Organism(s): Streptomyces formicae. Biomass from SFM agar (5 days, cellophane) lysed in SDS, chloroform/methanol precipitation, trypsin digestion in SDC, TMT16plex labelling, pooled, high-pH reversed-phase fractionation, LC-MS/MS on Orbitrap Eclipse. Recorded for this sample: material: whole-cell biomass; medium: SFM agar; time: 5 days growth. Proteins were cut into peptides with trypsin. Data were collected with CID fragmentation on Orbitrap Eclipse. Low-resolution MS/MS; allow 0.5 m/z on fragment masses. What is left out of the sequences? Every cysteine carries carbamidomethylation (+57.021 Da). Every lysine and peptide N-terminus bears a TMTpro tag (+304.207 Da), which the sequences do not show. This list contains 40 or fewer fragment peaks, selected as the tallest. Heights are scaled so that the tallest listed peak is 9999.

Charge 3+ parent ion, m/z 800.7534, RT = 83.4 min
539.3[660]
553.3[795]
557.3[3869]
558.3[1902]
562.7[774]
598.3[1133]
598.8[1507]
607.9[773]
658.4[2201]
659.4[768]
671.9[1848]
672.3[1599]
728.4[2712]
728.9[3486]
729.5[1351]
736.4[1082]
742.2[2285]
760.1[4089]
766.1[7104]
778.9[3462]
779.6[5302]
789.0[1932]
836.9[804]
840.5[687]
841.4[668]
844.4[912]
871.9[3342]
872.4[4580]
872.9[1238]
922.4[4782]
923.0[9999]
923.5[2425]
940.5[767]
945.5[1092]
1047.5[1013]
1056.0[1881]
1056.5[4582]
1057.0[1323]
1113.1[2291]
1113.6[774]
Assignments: 923.0 = b16 2+ | 1056.5 = b19 2+ | 872.4 = b15 2+ | 557.3 = y6 | 778.9 = b13 2+ | 728.4 = b12 2+ | 1113.1 = b20 2+ | 658.4 = y7 | 558.3 = y6 M+1 | 671.9 = b11 2+ | 945.5 = y10 | 736.4 = b5-H2O | 844.4 = y9 | 836.9 = b14 2+ | 659.4 = y7 M+1 | 940.5 = b7 | 539.3 = y6-H2O
Candidates, best first:
  GYATGSVTTAELTDATPAVLAS | 0.90
Calculated mass: 2399.2392 Da
Precursor error: -0.4 ppm
Bond coverage: 9 of 21
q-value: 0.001
Protein: Alkaline phosphatase (KY5_4199c, A0A291QCJ4)
Position in protein: 148-169
Neutral mass: 2399.238 Da
Order not fixed by the main ion series: G1-V7, T8-E11, P17-V19, A21-S22